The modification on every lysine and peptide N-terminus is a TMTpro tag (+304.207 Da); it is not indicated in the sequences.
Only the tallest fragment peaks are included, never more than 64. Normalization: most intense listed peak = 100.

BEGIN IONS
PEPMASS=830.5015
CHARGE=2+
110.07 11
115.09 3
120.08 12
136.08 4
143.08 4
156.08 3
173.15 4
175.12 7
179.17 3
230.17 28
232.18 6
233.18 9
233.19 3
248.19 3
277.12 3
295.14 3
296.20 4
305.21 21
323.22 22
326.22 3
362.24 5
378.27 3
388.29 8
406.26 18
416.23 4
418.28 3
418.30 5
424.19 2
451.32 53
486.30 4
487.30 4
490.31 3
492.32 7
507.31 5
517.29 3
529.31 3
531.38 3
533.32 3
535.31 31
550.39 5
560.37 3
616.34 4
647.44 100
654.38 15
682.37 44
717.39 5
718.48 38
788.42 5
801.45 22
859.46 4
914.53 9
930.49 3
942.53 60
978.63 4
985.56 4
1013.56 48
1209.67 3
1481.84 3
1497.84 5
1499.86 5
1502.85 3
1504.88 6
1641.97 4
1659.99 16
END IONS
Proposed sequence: TEFFLAPVK
Est. probability: 0.99
Also possible: -
Mass error: -0.5 ppm
Matched intensity: 65%
Bond coverage: 7 of 8
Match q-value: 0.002
Observed mass: 1658.988 Da
Stretches of unproven order: F4-L5
Marked peaks: 120.08 (immonium F) | 277.12 (internal-EF) | 295.14 (internal-FF) | 305.21 (intact tag) | 378.27 (a1) | 406.26 (b1) | 424.19 (internal-EFF) | 451.32 (y1) | 507.31 (a2) | 517.29 (b2-H2O) | 535.31 (b2) | 550.39 (y2) | 647.44 (y3) | 654.38 (a3) | 682.37 (b3) | 718.48 (y4) | 914.53 (a5) | 942.53 (b5) | 978.63 (y6) | 1013.56 (b6)

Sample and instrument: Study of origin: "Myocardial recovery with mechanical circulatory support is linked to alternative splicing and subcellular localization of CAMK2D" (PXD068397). Material from Homo sapiens was analysed. Protein cleavage by trypsin. The instrument used was Q Exactive HF-X. Fragment m/z values are singly charged equivalents where a charge could be assigned, and as recorded otherwise.